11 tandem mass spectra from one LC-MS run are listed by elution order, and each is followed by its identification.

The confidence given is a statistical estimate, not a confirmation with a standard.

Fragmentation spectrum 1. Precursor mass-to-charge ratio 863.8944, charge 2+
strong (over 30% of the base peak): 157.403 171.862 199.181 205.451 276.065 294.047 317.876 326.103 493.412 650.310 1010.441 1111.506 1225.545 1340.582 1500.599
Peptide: IIC[+57.0215]DNTTC[+57.0215]VNNTSSK (prob. 90%)
Assigned peaks: 650.31 [y6]; 1010.44 [y9]; 1111.51 [y10]; 1225.55 [y11]; 1340.58 [y12]; 1500.60 [y13]; 199.18 [a2]; 276.07 [int. C[+57.0215]D]

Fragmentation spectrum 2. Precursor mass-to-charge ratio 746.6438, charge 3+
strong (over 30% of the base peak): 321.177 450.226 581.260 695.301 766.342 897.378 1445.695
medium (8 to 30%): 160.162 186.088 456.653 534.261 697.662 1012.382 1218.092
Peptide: KYENNTTTDC[+57.0215]NMANMESSK (prob. 90%)
Assigned peaks: 321.18 [y3]; 450.23 [y4]; 581.26 [y5]; 695.30 [y6]; 766.34 [y7]; 897.38 [y8]; 186.09 [int. AN]

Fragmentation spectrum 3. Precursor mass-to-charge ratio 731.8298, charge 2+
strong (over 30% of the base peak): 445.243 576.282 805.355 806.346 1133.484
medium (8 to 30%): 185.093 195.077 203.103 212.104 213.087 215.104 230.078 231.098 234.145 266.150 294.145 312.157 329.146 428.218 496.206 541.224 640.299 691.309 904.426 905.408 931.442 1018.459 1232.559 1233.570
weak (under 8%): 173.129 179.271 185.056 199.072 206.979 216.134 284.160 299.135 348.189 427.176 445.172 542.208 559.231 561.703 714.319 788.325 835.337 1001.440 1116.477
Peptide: ETVDNVNDMPNSK (prob. 99%)
Assigned peaks: 234.15 [y2]; 348.19 [y3]; 445.24 [y4]; 576.28 [y5]; 691.31 [y6]; 805.36 [y7]; 904.43 [y8]; 1018.46 [y9]; 1133.48 [y10]; 1232.56 [y11]; 231.10 [b2]; 559.23 [b5]; 216.13 [y2-H2O]; 428.22 [y4-NH3]; 788.33 [y7-NH3]; 1001.44 [y9-NH3]; 1116.48 [y10-NH3]; 213.09 [b2-H2O]; 312.16 [b3-H2O]; 427.18 [b4-H2O]; 541.22 [b5-H2O]; 542.21 [b5-NH3]; 640.30 [b6-H2O]; 203.10 [a2]; 212.10 [int. PN]; 215.10 [int. VD]; 230.08 [int. DN]; 299.14 [int. PNS]; 329.15 [int. VDN]; 1233.57 [y11 isotope]

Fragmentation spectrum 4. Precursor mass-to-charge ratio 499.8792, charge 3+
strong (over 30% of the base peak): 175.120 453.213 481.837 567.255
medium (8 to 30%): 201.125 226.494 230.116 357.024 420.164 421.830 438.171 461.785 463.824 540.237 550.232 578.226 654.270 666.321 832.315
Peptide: EGHNFSC[+57.0215]VNYDR (prob. 90%)
Assigned peaks: 175.12 [y1]; 453.21 [y3]; 567.26 [y4]; 666.32 [y5]; 438.17 [b4]; 832.32 [b7]; 550.23 [y4-NH3]; 420.16 [b4-H2O]; 654.27 [b6-H2O]

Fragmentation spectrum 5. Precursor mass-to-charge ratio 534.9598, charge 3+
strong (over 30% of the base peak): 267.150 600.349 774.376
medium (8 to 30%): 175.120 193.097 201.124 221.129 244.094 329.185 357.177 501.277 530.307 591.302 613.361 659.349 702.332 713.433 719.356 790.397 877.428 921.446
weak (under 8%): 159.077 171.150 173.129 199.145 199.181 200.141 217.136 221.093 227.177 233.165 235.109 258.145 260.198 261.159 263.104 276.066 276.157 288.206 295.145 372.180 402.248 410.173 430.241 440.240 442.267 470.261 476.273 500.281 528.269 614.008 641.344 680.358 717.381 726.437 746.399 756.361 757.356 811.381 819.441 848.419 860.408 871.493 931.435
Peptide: LKEELLSAQDSIEK (prob. 90%)
Assigned peaks: 276.16 [y2]; 476.27 [y4]; 591.30 [y5]; 719.36 [y6]; 790.40 [y7]; 877.43 [y8]; 500.28 [b4]; 613.36 [b5]; 726.44 [b6]; 258.15 [y2-H2O]; 702.33 [y6-NH3]; 860.41 [y8-NH3]
Another precursor seems to contribute: GADIIVATPGR [z=2] - 175.12 [y1]; 244.09 [b3]; 357.18 [b4]; 430.24 [y4]; 470.26 [b5]; 501.28 [y5]; 600.35 [y6]; 713.43 [y7]

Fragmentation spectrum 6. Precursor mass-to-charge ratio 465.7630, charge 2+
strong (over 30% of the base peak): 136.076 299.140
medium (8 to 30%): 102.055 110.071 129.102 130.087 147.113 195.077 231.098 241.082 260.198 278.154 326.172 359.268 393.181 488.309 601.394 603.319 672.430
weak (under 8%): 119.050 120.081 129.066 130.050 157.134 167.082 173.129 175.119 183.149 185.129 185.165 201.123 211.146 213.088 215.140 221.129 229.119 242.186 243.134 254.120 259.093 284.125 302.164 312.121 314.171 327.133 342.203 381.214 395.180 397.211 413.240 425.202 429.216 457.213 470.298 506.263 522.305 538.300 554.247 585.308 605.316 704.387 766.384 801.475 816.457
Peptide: EEALEVLK (prob. 99%)
Assigned peaks: 147.11 [y1]; 260.20 [y2]; 359.27 [y3]; 488.31 [y4]; 601.39 [y5]; 672.43 [y6]; 801.48 [y7]; 259.09 [b2]; 129.10 [y1-H2O]; 130.09 [y1-NH3]; 242.19 [y2-H2O]; 470.30 [y4-H2O]; 241.08 [b2-H2O]; 312.12 [b3-H2O]; 425.20 [b4-H2O]; 554.25 [b5-H2O]; 102.06 [a1]; 231.10 [a2]; 314.17 [int. EAL]; 342.20 [int. LEV]; 413.24 [int. ALEV]
Another precursor seems to contribute: YYPLDMK [z=2] - 278.15 [y2]; 327.13 [b2]; 393.18 [y3]; 506.26 [y4]; 603.32 [y5]; 766.38 [y6]

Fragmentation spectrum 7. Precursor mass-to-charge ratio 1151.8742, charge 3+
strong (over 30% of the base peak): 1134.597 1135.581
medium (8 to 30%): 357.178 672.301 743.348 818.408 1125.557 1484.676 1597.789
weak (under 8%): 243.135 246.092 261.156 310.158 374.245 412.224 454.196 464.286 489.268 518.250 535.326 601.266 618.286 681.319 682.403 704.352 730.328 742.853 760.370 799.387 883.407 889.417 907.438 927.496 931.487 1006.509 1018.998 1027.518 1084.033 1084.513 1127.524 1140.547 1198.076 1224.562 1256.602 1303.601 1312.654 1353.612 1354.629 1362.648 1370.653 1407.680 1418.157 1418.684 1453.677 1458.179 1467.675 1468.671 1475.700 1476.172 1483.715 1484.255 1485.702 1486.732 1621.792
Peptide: IENMNQTNNDLNNNNIINNMGHINTNDLNK (prob. 99%)
Assigned peaks: 261.16 [y2]; 374.25 [y3]; 489.27 [y4]; 704.35 [y6]; 818.41 [y7]; 931.49 [y8]; 1125.56 [y10]; 1256.60 [y11]; 1370.65 [y12]; 1484.68 [y13]; 742.85 [y13 2+]; 1597.79 [y14]; 799.39 [y14 2+]; 1084.03 [y19 2+]; 1140.55 [y20 2+]; 1198.08 [y21 2+]; 1362.65 [y24 2+]; 1483.72 [y26 2+]; 243.14 [b2]; 357.18 [b3]; 730.33 [b6]; 1353.61 [y12-NH3]; 1467.68 [y13-NH3]; 1303.60 [y23-NH3 2+]; 1418.16 [y25-NH3 2+]; 1468.67 [y13-NH3 isotope]

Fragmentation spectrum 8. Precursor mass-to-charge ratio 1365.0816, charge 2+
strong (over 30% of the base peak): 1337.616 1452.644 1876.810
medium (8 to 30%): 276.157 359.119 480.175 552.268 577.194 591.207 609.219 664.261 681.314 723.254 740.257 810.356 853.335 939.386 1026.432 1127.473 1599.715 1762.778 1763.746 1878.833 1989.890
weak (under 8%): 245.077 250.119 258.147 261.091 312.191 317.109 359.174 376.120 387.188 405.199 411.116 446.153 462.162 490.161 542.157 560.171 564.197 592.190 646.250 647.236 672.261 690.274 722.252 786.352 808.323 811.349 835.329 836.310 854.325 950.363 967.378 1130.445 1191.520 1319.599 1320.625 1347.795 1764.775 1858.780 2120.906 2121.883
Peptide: YSNDEMINYFDPLTSEEEFEEK (prob. 99%)
Assigned peaks: 276.16 [y2]; 405.20 [y3]; 552.27 [y4]; 681.31 [y5]; 810.36 [y6]; 939.39 [y7]; 1026.43 [y8]; 1127.47 [y9]; 1337.62 [y11]; 1452.64 [y12]; 1599.72 [y13]; 1762.78 [y14]; 1876.81 [y15]; 1989.89 [y16]; 2120.91 [y17]; 480.18 [b4]; 609.22 [b5]; 740.26 [b6]; 853.34 [b7]; 967.38 [b8]; 1130.45 [b9]; 258.15 [y2-H2O]; 387.19 [y3-H2O]; 1319.60 [y11-H2O]; 1858.78 [y15-H2O]; 462.16 [b4-H2O]; 591.21 [b5-H2O]; 592.19 [b5-NH3]; 722.25 [b6-H2O]; 835.33 [b7-H2O]; 836.31 [b7-NH3]; 950.36 [b8-NH3]; 245.08 [int. DE]; 261.09 [int. EM]; 312.19 [int. PLT]; 317.11 [int. SND]; 359.12 [int. NDE]; 359.17 [int. MIN]; 376.12 [int. DEM]; 446.15 [int. SNDE]; 490.16 [int. NDEM]

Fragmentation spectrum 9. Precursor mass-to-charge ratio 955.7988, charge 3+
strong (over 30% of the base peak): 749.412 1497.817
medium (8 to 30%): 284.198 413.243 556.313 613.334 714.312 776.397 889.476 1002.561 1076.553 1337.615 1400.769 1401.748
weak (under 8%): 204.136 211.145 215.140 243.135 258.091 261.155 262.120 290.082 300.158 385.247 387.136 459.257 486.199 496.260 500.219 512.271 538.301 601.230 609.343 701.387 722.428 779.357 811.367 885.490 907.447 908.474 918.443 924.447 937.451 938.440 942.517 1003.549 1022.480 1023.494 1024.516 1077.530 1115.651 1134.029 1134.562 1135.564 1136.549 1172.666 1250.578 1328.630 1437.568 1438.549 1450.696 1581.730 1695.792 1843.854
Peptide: LPC[+57.0215]EVDPLVFNMISDIDKSENSTNK (prob. 99%)
Assigned peaks: 261.16 [y2]; 779.36 [y7]; 907.45 [y8]; 1022.48 [y9]; 1135.56 [y10]; 1250.58 [y11]; 1337.62 [y12]; 1450.70 [y13]; 1581.73 [y14]; 1695.79 [y15]; 1076.55 [y19 2+]; 1134.03 [y20 2+]; 211.15 [b2]; 500.22 [b4]; 714.31 [b6]; 811.37 [b7]; 924.45 [b8]
Another precursor seems to contribute: IGIEPPMGILIYGPPGTGK [z=2] - 204.14 [y2]; 284.20 [b3]; 413.24 [b4]; 459.26 [y5]; 613.33 [y7]; 776.40 [y8]; 889.48 [y9]; 1002.56 [y10]; 1115.65 [y11]; 1172.67 [y12]; 1400.77 [y14]; 1497.82 [y15]

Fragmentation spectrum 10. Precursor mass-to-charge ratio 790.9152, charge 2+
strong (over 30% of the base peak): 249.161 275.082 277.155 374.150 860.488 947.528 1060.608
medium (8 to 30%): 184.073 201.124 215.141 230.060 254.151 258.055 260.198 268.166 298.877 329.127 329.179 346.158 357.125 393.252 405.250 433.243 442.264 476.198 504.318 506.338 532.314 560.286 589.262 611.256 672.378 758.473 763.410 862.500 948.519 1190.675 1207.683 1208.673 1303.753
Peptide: C[+57.0215]NVFLSPFNILEK (prob. 90%)
Assigned peaks: 860.49 [y7]; 947.53 [y8]; 1060.61 [y9]; 1207.68 [y10]; 275.08 [b2]; 374.15 [b3]; 258.06 [b2-NH3]; 357.13 [b3-NH3]; 346.16 [a3]; 201.12 [int. LS]

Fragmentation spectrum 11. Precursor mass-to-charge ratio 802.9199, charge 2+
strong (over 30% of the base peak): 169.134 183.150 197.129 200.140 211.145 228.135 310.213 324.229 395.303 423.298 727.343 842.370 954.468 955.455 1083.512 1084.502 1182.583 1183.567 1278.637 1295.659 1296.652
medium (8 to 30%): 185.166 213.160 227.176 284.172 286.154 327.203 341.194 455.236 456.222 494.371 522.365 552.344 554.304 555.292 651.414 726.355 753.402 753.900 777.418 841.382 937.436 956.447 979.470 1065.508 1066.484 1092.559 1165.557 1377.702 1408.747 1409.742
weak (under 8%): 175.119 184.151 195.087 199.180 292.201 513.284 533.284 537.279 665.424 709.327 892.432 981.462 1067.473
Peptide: NIVWISDMILMNR (prob. 90%)
Assigned peaks: 175.12 [y1]; 533.28 [y4]; 777.42 [y6]; 892.43 [y7]; 979.47 [y8]; 1092.56 [y9]; 1278.64 [y10]; 1377.70 [y11]; 228.14 [b2]; 327.20 [b3]; 513.28 [b4]; 200.14 [a2]

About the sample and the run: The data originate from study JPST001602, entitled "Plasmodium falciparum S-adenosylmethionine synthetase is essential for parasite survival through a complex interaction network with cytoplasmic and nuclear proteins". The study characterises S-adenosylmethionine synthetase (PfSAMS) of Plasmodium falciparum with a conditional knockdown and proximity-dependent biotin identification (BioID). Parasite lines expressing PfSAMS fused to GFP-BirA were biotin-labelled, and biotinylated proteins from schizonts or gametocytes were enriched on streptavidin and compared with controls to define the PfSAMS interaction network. Sample conditions: organism: Plasmodium falciparum; strain: NF54; extract: streptavidin pull-down of biotinylated proteins; method: nanoLC-MS/MS Orbitrap Exploris 480 DDA positive mode. Digestion: trypsin. Tandem mass spectra were obtained by HCD.